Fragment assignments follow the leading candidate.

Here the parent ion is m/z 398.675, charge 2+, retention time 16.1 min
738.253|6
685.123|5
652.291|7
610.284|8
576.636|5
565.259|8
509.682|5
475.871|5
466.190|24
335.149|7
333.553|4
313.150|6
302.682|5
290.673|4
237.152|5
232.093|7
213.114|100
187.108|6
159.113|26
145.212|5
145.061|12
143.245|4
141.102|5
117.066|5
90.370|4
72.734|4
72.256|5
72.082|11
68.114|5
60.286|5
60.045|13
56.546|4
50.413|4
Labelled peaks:
335.149,y2
466.190,y3
565.259,y4
652.291,y5
145.061,b2
232.093,b3
313.150,b4-H2O
60.045,a1
117.066,a2
72.082,immonium V
Plausible peptides:
#1 SGSVMC(cam)R | near certain, 99%
Modified residues: carbamidomethylation on C6 | Chemical formula: C29H53N11O11S2 | Calculated mass: 795.3367 Da | Matched intensity: 30% | Organism: Cryptococcus neoformans

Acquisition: Sample origin: Cryptococcus neoformans VNI. Recorded for this sample: strain: clinical isolate 2807 (VNI); material: cytoplasmic protein extract of yeast cells; medium: minimal medium. Enzyme used for proteolysis: trypsin. Analysis was carried out on Q Exactive HF.